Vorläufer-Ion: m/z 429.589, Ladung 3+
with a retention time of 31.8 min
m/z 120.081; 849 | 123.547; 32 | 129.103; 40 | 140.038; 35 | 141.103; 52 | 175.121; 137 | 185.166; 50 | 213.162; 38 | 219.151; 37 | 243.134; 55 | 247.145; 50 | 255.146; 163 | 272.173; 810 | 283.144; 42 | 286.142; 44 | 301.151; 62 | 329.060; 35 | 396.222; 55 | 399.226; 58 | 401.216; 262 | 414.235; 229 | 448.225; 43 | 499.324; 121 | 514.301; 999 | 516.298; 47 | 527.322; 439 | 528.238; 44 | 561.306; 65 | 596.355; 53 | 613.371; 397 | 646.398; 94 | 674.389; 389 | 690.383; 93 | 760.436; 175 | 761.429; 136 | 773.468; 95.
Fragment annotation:
514.30: y4
120.08: Imm-F
272.17: y2
527.32: b5
613.37: y5
674.39: b6
401.22: y3
414.24: b4
760.44: y6
255.15: y2-NH3
175.12: y1
499.32: a5
773.47: b7
646.40: a6
301.15: b3
399.23: internal GDLL
396.22: b4-H2O
243.13: internal IE
247.15: internal FV
185.17: internal VI-CO
286.14: internal GDL
283.14: b3-H2O
213.16: internal VI
219.15: internal FV-CO
Candidate: KGDLLFVIEPR
Posterior probability: 99%
Calculated monoisotopic mass: 1285.7394 Da; Share of listed intensity explained: 89%; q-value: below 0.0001; From protein: Efflux transporter periplasmic adaptor subunit (C3Y92_18230, A0A4P6HUB8)

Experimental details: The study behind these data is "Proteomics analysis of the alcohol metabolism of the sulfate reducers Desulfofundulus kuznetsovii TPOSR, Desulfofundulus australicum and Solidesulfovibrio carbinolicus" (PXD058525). The sample: material: cells; genotype: wild type; treatment: electron donor: methanol; dose: 20 mM; medium: sulfate basal medium with cobalt and vitamin B12; time: mid-exponential phase. Digestion: trypsin. MS instrument: Orbitrap Exploris 480 | fragmentation: HCD.